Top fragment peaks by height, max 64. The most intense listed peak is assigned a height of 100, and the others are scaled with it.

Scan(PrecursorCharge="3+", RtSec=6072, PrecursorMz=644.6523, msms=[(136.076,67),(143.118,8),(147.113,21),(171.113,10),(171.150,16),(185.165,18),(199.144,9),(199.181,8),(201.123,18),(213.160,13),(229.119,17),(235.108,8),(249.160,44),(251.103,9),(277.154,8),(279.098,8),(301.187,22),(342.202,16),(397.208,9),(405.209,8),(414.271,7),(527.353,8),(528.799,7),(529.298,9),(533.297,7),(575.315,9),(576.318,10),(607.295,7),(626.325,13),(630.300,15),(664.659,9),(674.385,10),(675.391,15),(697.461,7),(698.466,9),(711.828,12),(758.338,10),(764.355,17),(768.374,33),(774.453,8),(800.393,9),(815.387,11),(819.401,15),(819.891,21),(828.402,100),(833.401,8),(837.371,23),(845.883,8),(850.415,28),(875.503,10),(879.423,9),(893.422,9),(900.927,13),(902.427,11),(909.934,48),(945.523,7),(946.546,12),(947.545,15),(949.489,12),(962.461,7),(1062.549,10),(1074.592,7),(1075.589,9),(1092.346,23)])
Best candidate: LYGFTENRRPWDYSK
Confidence: moderate, 65%
Neutral mass: 1930.935 Da
Ion assignments: {"147.113": "y1", "397.208": "y3", "828.402": "y13++", "909.934": "y14++", "277.154": "b2", "768.374": "b12++", "893.422": "b14++", "819.401": "y13-H2O++", "819.891": "y13-NH3++", "900.927": "y14-H2O++", "249.160": "a2", "136.076": "Imm-Y"}

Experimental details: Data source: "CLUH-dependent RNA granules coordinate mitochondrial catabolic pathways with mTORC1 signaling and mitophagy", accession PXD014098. The origin of the sample is Mus musculus. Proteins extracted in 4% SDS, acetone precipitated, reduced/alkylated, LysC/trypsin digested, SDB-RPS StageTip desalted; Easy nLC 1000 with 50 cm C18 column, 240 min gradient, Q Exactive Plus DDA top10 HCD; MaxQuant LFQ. Recorded for this sample: material: primary hepatocytes; genotype: liver-specific Cluh knockout. Digestion protease: trypsin. Fragmentation | HCD.